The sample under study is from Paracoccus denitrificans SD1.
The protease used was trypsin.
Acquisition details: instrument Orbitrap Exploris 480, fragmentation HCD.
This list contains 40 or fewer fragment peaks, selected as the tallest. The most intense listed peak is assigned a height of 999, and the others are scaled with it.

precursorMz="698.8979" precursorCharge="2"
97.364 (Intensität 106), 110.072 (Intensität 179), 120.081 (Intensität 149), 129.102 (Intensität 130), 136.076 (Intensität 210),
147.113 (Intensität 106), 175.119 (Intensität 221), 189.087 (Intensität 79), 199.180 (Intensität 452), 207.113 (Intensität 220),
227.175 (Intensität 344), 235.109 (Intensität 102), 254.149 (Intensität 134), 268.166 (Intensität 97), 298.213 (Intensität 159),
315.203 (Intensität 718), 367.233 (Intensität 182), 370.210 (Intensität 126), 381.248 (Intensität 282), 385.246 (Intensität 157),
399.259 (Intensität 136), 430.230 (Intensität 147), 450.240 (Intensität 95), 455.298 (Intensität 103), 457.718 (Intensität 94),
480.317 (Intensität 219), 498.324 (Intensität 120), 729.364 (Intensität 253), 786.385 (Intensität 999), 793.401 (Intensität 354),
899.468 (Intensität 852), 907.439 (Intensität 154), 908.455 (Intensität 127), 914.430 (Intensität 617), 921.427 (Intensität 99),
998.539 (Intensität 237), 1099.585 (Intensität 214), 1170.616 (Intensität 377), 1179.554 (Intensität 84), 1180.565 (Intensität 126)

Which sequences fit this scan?
IIATVLGGTSTAHR
Estimated probability: 99%
Could also be: none found

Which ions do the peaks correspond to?
mz,ion
110.072,imm(H)
175.119,y1
189.087,internal TS
199.180,a2
227.175,b2
298.213,b3
381.248,b4-H2O
385.246,internal IATV
399.259,b4
450.240,y9^2+
480.317,b5-H2O
498.324,b5
729.364,y7
786.385,y8
899.468,y9
998.539,y10
1099.585,y11
1170.616,y12

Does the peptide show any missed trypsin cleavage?
Zero missed sites.

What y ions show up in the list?
y1, y7, y8, y9, y10, y11 and y12.

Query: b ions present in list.
b2, b3, b4 and b5.